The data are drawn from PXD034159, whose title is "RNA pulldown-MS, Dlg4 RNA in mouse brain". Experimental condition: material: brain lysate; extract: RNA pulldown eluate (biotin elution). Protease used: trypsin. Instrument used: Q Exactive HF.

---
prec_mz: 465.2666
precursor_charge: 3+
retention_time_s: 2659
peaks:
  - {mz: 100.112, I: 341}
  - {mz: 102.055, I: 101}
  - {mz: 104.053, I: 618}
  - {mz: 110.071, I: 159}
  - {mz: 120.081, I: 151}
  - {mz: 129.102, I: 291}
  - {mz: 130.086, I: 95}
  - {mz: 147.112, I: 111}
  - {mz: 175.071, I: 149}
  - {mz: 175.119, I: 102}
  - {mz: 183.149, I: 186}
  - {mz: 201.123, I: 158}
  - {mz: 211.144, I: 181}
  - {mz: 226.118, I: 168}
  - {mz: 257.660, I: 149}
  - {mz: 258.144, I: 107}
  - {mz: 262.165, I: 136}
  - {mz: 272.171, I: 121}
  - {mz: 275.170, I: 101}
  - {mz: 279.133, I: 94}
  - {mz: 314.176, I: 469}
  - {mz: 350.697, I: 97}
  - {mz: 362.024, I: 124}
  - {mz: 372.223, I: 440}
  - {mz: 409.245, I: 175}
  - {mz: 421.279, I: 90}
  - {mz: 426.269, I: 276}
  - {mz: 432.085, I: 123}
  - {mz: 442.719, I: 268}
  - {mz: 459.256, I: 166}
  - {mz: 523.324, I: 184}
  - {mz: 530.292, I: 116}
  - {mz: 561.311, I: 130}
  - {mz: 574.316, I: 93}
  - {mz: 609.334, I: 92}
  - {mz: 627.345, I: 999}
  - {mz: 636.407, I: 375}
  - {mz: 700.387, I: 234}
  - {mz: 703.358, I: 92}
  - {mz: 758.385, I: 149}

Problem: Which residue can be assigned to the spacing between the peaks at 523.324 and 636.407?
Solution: The spacing comes out at 113.083. That corresponds to leucine or isoleucine (L/I), residue mass 113.084.

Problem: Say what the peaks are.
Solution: 147.112 y1 +K, 275.170 y2 +Q, 372.223 y3 +P, 459.256 y4 +S, 530.292 y5 +A, 627.345 y6 +P, 314.176 y6^2, 758.385 y7 +M, 426.269 b4, 523.324 b5 +P, 262.165 b5^2, 636.407 b6 +I, 129.102 y1-18, 130.086 y1-17, 258.144 y2-17, 609.334 y6-18, 409.245 b4-17, 183.149 internal-PI-28, 211.144 internal-PI, 226.118 internal-PQ, 421.279 internal-PIPI, 104.053 immonium M

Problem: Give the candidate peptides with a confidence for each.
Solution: {"SKPIPIMPASPQK": "99%"}

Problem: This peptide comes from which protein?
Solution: Dynamin-1-like protein (Dnm1l, Q8K1M6), residues 607 to 619.

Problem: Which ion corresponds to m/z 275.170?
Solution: m/z 275.170 = y2; the last 2 residues (QK), charge 1+.

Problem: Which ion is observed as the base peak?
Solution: The peak at m/z 627.345 belongs to y6, i.e. the last 6 residues (PASPQK), charge 1+.